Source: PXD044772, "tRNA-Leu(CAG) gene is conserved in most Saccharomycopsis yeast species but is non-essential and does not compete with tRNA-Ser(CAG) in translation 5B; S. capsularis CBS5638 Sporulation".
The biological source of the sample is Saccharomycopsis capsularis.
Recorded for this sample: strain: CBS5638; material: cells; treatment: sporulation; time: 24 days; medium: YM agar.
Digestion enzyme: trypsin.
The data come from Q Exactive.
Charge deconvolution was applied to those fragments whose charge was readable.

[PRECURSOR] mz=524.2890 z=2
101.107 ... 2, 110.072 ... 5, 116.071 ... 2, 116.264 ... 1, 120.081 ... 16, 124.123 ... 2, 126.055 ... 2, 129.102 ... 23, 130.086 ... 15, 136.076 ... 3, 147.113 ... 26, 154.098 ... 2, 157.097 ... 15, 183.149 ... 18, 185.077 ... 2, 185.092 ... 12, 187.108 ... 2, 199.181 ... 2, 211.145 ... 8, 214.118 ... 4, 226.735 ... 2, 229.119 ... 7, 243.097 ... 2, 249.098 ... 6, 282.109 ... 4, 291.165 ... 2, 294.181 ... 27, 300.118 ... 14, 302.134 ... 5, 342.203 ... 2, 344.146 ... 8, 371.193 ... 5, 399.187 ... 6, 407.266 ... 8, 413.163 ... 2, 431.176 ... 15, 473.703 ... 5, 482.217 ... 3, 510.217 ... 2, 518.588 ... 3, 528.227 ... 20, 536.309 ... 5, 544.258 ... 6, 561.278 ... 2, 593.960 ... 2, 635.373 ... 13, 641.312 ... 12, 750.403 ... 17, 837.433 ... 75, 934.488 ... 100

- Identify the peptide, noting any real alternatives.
  #1 LPSDVEIFK - 0.99

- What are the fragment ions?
  934.488 is y8 | 837.433 is y7 | 294.181 is y2 | 147.113 is y1 | 129.102 is y1-H2O | 528.227 is PSDVE internal | 183.149 is a2 | 750.403 is y6 | 120.081 is F immonium | 130.086 is y1-NH3 | 157.097 is PS-CO internal | 431.176 is SDVE internal | 300.118 is PSD internal | 635.373 is y5 | 185.092 is PS internal | 641.312 is b6 | 407.266 is y3 | 211.145 is b2 | 344.146 is DVE internal | 229.119 is VE internal | 399.187 is PSDV internal | 302.134 is SDV internal | 536.309 is y4 | 282.109 is PSD-H2O internal | 342.203 is VEI internal | 101.107 is K immonium

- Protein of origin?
  Translation initiation factor eIF5 (DASC09_029790, A0AAV5QMI5, Saccharomycopsis crataegensis), residues 252 to 260.

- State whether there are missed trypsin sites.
  Count: 0.

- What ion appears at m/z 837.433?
  m/z 837.433 is identified as y7, representing the last 7 residues (SDVEIFK), charge 1+.

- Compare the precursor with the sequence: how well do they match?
  m/z calculated: 524.2897. Resulting error: -1.3 ppm.